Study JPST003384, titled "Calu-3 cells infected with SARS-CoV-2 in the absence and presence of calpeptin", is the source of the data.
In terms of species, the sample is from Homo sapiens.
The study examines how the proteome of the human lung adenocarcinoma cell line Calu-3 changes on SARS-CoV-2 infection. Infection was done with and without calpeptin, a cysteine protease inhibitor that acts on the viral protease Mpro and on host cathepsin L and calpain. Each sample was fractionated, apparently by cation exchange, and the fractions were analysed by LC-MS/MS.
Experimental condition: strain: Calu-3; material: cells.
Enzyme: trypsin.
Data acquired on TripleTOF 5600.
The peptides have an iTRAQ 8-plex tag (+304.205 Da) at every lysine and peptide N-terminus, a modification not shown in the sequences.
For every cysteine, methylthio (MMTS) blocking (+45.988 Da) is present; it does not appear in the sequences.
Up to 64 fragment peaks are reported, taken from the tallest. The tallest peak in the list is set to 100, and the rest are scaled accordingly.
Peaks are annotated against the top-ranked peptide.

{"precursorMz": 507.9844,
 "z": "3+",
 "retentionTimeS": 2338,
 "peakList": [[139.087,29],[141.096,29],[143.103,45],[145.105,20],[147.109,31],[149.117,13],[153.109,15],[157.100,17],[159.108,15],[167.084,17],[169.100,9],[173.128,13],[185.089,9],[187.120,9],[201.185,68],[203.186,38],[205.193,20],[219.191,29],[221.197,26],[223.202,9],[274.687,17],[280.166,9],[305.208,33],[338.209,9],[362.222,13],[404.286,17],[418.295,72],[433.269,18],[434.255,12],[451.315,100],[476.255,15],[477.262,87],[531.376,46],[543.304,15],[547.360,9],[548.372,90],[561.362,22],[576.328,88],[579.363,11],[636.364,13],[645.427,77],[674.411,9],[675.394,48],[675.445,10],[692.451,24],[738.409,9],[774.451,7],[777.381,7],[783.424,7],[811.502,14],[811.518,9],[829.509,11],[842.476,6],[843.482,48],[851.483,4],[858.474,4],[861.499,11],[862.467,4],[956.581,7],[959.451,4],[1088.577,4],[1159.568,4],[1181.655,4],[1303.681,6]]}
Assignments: 451.315 y1 +K | 548.372 y2 +P | 274.687 y2++ | 477.262 b2 +GD | 576.328 b3 +V | 675.394 b4 +V | 774.451 b5 +V | 861.499 b6 +S | 843.482 b6-H2O | 956.581 b7-H2O
Proposed sequence: GDVVVSLPK (0.99)
Molecular formula: C55[13C]14H120N16[15N]2O19; Calculated monoisotopic mass: 1520.9388 Da; Intensity explained: 34%; Bonds covered: 7 of 8; From protein: Neuroblast differentiation-associated protein AHNAK (AHNAK, Q09666); Location: 3687-3695; Order not fixed by the main ion series: G1-D2